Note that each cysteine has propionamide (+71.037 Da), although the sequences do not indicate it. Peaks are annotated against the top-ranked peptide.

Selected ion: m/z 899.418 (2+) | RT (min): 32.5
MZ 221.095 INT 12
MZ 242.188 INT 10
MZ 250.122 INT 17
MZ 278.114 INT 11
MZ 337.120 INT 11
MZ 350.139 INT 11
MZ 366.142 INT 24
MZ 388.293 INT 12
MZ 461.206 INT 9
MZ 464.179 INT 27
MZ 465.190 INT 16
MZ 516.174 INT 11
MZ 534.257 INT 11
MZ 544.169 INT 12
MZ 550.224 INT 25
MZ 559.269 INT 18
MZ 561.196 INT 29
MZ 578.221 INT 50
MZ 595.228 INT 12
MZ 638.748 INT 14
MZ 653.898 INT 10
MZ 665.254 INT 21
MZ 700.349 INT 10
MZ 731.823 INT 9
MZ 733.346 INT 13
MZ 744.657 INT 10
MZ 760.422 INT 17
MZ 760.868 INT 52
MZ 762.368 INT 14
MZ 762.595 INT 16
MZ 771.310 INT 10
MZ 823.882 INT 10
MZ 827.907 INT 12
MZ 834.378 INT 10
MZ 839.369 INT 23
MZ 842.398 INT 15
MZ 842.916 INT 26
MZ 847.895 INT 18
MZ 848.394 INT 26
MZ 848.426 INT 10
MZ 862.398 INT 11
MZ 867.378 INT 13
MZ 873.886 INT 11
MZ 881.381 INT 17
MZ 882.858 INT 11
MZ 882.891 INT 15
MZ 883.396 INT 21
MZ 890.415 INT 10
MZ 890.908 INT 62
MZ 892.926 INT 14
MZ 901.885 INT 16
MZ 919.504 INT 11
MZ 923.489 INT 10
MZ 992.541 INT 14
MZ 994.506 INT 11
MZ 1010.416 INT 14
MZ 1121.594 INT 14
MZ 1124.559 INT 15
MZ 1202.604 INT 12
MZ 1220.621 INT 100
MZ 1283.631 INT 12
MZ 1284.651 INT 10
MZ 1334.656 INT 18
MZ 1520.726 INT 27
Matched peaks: 388.29 -> y3 +LKK, 760.42 -> y6 +NEE, 923.49 -> y7 +Y, 1220.62 -> y10 +PEA, 1334.66 -> y11 +N, 1520.73 -> y13 +GE, 760.87 -> y13²⁺, 842.40 -> y14²⁺ +Y, 278.11 -> b2 +NY, 464.18 -> b4 +GE, 578.22 -> b5 +N, 1202.60 -> y10-H2O, 561.20 -> b5-NH3, 250.12 -> a2, 550.22 -> a5, 890.42 -> precursor-H2O²⁺, 890.91 -> precursor-NH3²⁺, 221.10 -> internal YG, 242.19 -> internal LK, 461.21 -> internal PEAY
Proposed peptides:
- NYGENPEAYNEELKK (99%)
PTMs: none | Theoretical neutral mass: 1796.8217 Da | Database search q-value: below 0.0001 | From protein: Tyrosine-protein phosphatase non-receptor type 23 (PTPN23, Q9H3S7) | Location: 33-47 | Measured neutral mass: 1796.821 Da | Stretches of unproven order: G3-E4, P6-A8, N10-E12, L13-K15

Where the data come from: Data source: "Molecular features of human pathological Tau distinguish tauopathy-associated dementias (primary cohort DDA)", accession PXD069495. The sample comes from Homo sapiens. The sample: material: cerebral cortex; clinical group: Alzheimer disease; extract: sarkosyl-insoluble fraction. The peptides come from proteins digested with trypsin. The measurements were made on timsTOF Pro.